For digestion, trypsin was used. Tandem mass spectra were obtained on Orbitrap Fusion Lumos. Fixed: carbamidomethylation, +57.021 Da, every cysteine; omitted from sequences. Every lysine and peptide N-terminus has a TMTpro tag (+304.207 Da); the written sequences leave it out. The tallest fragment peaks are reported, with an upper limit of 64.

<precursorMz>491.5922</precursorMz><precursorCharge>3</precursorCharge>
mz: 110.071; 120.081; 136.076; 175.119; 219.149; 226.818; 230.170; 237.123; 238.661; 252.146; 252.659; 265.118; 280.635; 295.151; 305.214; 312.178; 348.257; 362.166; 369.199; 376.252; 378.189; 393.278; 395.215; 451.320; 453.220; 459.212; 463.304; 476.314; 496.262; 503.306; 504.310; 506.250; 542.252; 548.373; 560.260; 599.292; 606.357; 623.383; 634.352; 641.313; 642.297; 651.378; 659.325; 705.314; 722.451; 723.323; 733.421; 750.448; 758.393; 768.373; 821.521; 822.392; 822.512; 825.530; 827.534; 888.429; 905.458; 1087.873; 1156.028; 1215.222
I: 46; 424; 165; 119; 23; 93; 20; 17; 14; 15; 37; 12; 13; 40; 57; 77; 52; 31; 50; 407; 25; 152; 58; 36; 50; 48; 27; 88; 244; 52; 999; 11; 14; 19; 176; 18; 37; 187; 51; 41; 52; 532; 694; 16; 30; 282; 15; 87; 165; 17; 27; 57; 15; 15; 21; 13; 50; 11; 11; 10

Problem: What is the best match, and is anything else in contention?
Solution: AQFVYTM(ox)HR - secure

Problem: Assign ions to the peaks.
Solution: H immonium at 110.071 | F immonium at 120.081 | Y immonium at 136.076 | y1 at 175.119 | int(YT-CO) at 237.123 | int(YT) at 265.118 | y4^2+ at 280.635 | y2-NH3 at 295.151 | cleaved tag at 305.214 | y2 at 312.178 | a1 at 348.257 | y5^2+ at 362.166 | b1 at 376.252 | y3-CH4SO at 395.215 | y3 at 459.212 | a2 at 476.314 | y4-CH4SO at 496.262 | b2 at 504.310 | y4-H2O at 542.252 | y4 at 560.260 | a3 at 623.383 | b3-NH3 at 634.352 | b8-NH3^2+ at 641.313 | b3 at 651.378 | y5-CH4SO at 659.325 | y5-H2O at 705.314 | a4 at 722.451 | y5 at 723.323 | b4-NH3 at 733.421 | b4 at 750.448 | y6-CH4SO at 758.393 | y6 at 822.392 | y7-CH4SO at 905.458

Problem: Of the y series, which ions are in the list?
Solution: y1, y2, y3, y4, y5 and y6.

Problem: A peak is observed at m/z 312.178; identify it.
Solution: Ion: y2. m/z: 312.178. Corresponds to the last 2 residues (HR), charge 1+.